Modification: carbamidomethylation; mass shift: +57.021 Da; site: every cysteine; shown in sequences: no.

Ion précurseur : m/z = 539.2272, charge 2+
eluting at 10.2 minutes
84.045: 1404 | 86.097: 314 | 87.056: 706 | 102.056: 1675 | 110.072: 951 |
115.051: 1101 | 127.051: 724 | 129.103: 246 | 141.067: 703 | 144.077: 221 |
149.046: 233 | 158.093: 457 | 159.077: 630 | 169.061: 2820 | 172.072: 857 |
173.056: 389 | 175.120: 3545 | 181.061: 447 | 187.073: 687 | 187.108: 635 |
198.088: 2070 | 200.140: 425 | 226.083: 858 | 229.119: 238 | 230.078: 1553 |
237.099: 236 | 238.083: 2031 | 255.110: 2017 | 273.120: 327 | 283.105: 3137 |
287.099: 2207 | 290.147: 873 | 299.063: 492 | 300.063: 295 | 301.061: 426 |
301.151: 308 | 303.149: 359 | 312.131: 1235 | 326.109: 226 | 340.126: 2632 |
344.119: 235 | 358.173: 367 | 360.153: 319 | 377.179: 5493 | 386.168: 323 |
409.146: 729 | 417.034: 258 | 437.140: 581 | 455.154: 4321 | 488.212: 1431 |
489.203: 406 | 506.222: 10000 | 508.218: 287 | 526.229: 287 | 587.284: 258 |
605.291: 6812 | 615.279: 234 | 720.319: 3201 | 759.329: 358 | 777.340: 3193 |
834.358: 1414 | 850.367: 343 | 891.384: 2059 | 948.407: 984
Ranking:
* EGGGGDVESDR 0.99
Modifications: none; Molecular formula: C40H64N14O21; Monoisotopic mass: 1076.4370 Da; Precursor mass error: +2.6 ppm; Share of listed intensity explained: 78%; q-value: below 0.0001; Protein: PCI domain-containing protein (FUG_LOCUS562620, A0A2H3GPT9); Residues: 131-141; Species: Gibberella zeae; Measured neutral mass: 1076.440 Da; Order not shown by the fragments: none
Annotation:
y4 506.22
y5 605.29
y3 377.18
b6-H2O 455.15
y1 175.12
y6 720.32
y7 777.34
b4-H2O 283.11
b2-H2O 169.06
b5-H2O 340.13
int GGGD 287.10
y9 891.38
a1 102.06
int GGD 230.08
y4-H2O 488.21
y8 834.36
imm E-H2O 84.05
int GG 115.05
y10 948.41
y2 290.15
b3-H2O 226.08
int GGG 172.07
int GG-CO 87.06
b2 187.07
a2 159.08
y1-NH3 158.09
int GD 173.06
y5++ 303.15
y7-H2O 759.33
y2-NH3 273.12
y3-NH3 360.15
y5-H2O 587.28
int VE 229.12

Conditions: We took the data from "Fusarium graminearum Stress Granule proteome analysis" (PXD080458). Material from Fusarium graminearum was analysed. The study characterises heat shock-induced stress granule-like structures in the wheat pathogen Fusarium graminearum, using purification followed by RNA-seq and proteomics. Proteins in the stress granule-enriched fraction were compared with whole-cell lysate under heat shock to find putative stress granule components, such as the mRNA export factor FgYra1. Recorded for this sample: extract: stress granule-enriched fraction. Protein cleavage by trypsin. Instrument used: Q Exactive.